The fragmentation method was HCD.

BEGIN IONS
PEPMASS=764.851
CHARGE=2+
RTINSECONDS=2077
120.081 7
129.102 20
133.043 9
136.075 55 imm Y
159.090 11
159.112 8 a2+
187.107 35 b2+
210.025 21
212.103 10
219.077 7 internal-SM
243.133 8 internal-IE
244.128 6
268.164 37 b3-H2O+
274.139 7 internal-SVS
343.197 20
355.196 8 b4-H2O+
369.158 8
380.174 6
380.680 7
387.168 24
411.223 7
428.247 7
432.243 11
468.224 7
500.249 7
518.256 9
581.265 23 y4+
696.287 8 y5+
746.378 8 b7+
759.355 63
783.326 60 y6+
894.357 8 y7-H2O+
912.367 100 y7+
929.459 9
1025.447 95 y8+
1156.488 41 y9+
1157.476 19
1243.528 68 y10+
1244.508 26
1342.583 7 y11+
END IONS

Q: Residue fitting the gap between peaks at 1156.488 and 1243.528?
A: The observed gap, 87.040, agrees with the residue mass of serine (S), 87.032.

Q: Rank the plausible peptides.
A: VSVSMIESDYNER
Conf.: very high, 99%

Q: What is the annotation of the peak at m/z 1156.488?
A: The signal at m/z 1156.488 is annotated y9+: the last 9 residues (MIESDYNER), charge 1+.

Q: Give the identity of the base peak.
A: The peak at m/z 912.367 is the ion y7+, which here means the last 7 residues (ESDYNER), charge 1+.

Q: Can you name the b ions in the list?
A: b2 and b7.

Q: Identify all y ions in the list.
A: y4, y5, y6, y7, y8, y9, y10 and y11.